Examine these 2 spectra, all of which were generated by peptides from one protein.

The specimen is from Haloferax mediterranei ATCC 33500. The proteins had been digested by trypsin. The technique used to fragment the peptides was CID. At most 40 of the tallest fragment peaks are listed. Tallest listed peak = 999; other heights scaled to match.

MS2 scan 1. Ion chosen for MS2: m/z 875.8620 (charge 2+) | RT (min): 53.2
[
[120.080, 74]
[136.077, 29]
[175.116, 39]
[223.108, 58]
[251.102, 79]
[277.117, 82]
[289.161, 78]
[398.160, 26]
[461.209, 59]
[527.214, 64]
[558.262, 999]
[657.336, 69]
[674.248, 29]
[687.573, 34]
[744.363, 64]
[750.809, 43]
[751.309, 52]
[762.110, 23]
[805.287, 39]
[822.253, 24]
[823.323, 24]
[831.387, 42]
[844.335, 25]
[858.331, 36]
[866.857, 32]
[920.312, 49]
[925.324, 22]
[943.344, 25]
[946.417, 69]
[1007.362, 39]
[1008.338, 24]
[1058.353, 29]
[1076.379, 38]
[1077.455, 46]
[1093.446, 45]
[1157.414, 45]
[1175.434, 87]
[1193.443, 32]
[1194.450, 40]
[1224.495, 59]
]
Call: SYFEM[Oxidation]MDSSVPGDNR
How sure: highly likely
Fragment annotation:
[
[120.080, 74] (imm F)
[136.077, 29] (imm Y)
[175.116, 39] (y1)
[223.108, 58] (a2)
[251.102, 79] (b2)
[277.117, 82] (int FE)
[289.161, 78] (y2)
[398.160, 26] (?)
[461.209, 59] (y4)
[527.214, 64] (b4)
[558.262, 999] (y5)
[657.336, 69] (y6)
[674.248, 29] (b5)
[687.573, 34] (?)
[744.363, 64] (y7)
[750.809, 43] (y13++)
[751.309, 52] (y13++ M+1)
[762.110, 23] (?)
[805.287, 39] (b6)
[822.253, 24] (?)
[823.323, 24] (y14-H2O++)
[831.387, 42] (y8)
[844.335, 25] (?)
[858.331, 36] (?)
[866.857, 32] (precursor-H2O++)
[920.312, 49] (b7)
[925.324, 22] (?)
[943.344, 25] (b8-CH4SO)
[946.417, 69] (y9)
[1007.362, 39] (b8)
[1008.338, 24] (?)
[1058.353, 29] (?)
[1076.379, 38] (b9-H2O)
[1077.455, 46] (y10)
[1093.446, 45] (?)
[1157.414, 45] (?)
[1175.434, 87] (b10-H2O)
[1193.443, 32] (b10)
[1194.450, 40] (b10 M+1)
[1224.495, 59] (y11)
]

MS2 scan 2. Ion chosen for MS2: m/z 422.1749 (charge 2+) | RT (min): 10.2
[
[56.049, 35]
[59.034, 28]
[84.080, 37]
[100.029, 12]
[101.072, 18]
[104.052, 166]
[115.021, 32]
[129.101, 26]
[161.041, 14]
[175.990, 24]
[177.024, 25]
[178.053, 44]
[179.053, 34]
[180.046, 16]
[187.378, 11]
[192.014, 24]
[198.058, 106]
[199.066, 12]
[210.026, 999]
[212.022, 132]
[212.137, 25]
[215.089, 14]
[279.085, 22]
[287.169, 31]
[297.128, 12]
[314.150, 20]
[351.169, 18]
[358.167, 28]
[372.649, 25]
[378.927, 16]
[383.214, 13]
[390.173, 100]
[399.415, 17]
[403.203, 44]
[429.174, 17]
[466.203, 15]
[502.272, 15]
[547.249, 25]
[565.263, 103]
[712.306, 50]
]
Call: MM[Oxidation]VDGM[Oxidation]K
How sure: highly likely
Fragment annotation:
[
[56.049, 35] (?)
[59.034, 28] (?)
[84.080, 37] (?)
[100.029, 12] (?)
[101.072, 18] (?)
[104.052, 166] (imm M)
[115.021, 32] (?)
[129.101, 26] (?)
[161.041, 14] (?)
[175.990, 24] (?)
[177.024, 25] (?)
[178.053, 44] (?)
[179.053, 34] (?)
[180.046, 16] (?)
[187.378, 11] (?)
[192.014, 24] (?)
[198.058, 106] (?)
[199.066, 12] (?)
[210.026, 999] (?)
[212.022, 132] (?)
[212.137, 25] (?)
[215.089, 14] (b2-CH4SO)
[279.085, 22] (b2)
[287.169, 31] (?)
[297.128, 12] (?)
[314.150, 20] (?)
[351.169, 18] (y3)
[358.167, 28] (?)
[372.649, 25] (?)
[378.927, 16] (?)
[383.214, 13] (?)
[390.173, 100] (?)
[399.415, 17] (?)
[403.203, 44] (?)
[429.174, 17] (?)
[466.203, 15] (y4)
[502.272, 15] (?)
[547.249, 25] (y5-H2O)
[565.263, 103] (y5)
[712.306, 50] (y6)
]

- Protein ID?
  PHA granule-associated protein PhaP (phaP, I3R9Z2).

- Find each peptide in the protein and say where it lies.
  MMVDGMK (39-45), SYFEMMDSSVPGDNR (64-78).

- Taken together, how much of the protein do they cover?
  Of 154 residues, they cover 22 (14%).